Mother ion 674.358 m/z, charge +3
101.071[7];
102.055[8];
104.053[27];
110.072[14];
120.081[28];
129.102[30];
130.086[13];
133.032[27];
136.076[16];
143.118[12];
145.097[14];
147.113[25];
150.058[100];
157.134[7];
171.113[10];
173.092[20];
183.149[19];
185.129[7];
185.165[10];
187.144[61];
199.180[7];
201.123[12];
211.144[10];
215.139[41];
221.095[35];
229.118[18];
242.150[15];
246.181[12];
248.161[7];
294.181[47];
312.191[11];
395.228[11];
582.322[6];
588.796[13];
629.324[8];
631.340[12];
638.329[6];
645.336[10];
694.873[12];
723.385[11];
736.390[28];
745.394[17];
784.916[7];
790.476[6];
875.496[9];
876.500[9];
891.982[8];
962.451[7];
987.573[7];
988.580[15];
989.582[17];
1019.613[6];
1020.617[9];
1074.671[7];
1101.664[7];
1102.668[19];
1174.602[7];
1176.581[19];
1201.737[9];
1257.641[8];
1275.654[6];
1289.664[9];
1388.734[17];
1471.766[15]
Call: TILQMSLDHHIVTPLTAM - 90%
Modified residues: none
Molecular formula: C89H149N23O26S2
Calculated monoisotopic mass: 2020.0486 Da
Intensity explained: 59%
Backbone bonds with an ion: 7 of 17
Annotation:
- 101.071: imm. Q
- 104.053: imm. M
- 110.072: imm. H
- 145.097: internal TA-CO
- 150.058: y1
- 173.092: internal TA
- 183.149: internal PL-CO
- 187.144: a2
- 201.123: internal SL
- 211.144: internal PL
- 215.139: b2
- 221.095: y2
- 229.118: internal LD
- 242.150: internal LQ
- 294.181: internal TPL-H2O
- 312.191: internal TPL
- 588.796: b10 2+
- 645.336: b11 2+
- 694.873: b12 2+
- 736.390: b13-H2O 2+
- 745.394: b13 2+
- 784.916: b14-H2O 2+
- 891.982: b16-H2O 2+
- 1176.581: b10
- 1289.664: b11
- 1388.734: b12
- 1471.766: b13-H2O

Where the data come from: enzyme=trypsin. Tandem mass spectra were obtained on Q Exactive HF-X.